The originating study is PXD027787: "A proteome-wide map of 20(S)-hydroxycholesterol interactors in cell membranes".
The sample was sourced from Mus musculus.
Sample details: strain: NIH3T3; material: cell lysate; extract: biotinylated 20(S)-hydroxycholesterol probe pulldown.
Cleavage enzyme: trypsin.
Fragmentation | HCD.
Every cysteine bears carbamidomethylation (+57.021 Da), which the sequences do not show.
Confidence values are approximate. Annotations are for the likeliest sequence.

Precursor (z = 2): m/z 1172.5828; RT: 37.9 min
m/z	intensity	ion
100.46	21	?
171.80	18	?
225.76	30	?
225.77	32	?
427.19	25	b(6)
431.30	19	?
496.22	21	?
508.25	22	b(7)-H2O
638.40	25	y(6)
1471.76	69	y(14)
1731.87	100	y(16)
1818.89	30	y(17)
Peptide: GGPGSAVSPYPSFNVSSDVAALHK
Confidence: 0.60